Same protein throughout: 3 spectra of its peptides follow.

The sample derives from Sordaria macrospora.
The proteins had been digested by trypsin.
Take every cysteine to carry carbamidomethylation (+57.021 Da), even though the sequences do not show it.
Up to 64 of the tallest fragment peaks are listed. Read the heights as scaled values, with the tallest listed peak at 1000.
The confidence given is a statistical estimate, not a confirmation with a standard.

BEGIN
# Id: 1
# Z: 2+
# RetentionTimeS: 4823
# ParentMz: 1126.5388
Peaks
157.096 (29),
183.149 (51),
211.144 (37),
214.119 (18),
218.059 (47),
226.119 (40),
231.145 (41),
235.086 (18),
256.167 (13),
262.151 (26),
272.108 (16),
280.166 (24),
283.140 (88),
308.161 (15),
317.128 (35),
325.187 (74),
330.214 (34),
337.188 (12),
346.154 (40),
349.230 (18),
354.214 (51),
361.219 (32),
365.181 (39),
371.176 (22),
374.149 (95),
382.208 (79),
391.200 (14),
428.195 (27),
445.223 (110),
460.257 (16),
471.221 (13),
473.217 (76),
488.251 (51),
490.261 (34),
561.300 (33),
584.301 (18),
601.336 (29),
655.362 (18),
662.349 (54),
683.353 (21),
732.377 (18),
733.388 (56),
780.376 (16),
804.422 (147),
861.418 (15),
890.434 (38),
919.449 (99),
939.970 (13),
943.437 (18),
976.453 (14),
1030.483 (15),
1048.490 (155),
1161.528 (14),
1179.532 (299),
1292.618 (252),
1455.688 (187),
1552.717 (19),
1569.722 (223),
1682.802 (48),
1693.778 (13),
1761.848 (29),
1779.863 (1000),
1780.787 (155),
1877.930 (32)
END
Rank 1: GVGCVPINYLMEDAATAEVSR - almost certain
Assigned peaks: y16 (1779.86); y11 (1179.53); y12 (1292.62); y14 (1569.72); y13 (1455.69); y10 (1048.49); y8 (804.42); a5 (445.22); y9 (919.45); b4 (374.15); b5 (473.22); int. PIN (325.19); y7 (733.39); y6 (662.35); int. PINY (488.25); int. PI-CO (183.15); y15 (1682.80); int. GC (218.06); a4 (346.15); y16 2+ (890.43); int. PI (211.14); int. VGC (317.13); y4 (490.26); y5 (561.30); y3 (361.22); y16-H2O (1761.85); int. PINYL (601.34); b2 (157.10); y2 (262.15); b7 (683.35); int. PINYLM (732.38); a7 (655.36); b9-NH3 (943.44); b3 (214.12); b8-NH3 (780.38); y10-H2O (1030.48); int. INY (391.20); y11-H2O (1161.53); y17 2+ (939.97)

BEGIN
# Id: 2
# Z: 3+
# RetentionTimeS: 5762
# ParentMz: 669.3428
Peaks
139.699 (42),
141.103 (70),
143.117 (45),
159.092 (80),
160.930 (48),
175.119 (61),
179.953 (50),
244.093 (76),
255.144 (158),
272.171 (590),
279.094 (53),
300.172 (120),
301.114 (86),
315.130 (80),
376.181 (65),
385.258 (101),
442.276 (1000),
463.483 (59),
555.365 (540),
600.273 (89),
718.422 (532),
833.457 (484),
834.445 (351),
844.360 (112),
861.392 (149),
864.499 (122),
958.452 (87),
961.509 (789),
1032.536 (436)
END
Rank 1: LWNDAFNLAQDYIGIPR - almost certain
Assigned peaks: y4 (442.28); y8 (961.51); y2 (272.17); y5 (555.37); y6 (718.42); y7 (833.46); y9 (1032.54); y2-NH3 (255.14); b7 (861.39); b2 (300.17); b7-NH3 (844.36); y3 (385.26); b5 (600.27); int. NDA (301.11); int. AQD (315.13); imm(W) (159.09); int. QD (244.09); y1 (175.12)

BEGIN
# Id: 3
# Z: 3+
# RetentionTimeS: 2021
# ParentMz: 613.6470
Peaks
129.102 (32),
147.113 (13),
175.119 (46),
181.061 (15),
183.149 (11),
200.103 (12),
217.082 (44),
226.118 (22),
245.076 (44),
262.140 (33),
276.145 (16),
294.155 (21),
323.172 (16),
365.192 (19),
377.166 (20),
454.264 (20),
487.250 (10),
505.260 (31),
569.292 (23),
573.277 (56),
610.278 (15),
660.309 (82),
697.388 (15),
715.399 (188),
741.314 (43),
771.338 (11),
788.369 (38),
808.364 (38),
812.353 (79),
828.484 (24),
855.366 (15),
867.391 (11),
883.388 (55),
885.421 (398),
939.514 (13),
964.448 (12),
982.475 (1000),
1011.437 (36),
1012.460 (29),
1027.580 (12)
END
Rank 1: GVHAMGGMAAQIPIKDDK - almost certain
Assigned peaks: y6 (715.40); b9 (812.35); b10 (883.39); b8 (741.31); b11 (1011.44); y2 (262.14); a2 (129.10); y4 (505.26); y7 (828.48); int. PIKDD (569.29); b3 (294.16); y3 (377.17); int. PIKD (454.26); b4 (365.19); b3-H2O (276.15); b7 (610.28); y6-H2O (697.39); y1 (147.11); y8-NH3 (939.51); y9 (1027.58); y4-H2O (487.25)

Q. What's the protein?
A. Malate synthase (SMACR_05223, A0A8S8ZTF3).

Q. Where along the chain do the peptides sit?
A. LWNDAFNLAQDYIGIPR (226-242), GVHAMGGMAAQIPIKDDK (325-342), GVGCVPINYLMEDAATAEVSR (437-457).

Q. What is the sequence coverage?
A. covered=56; length=542 residues; coverage=10%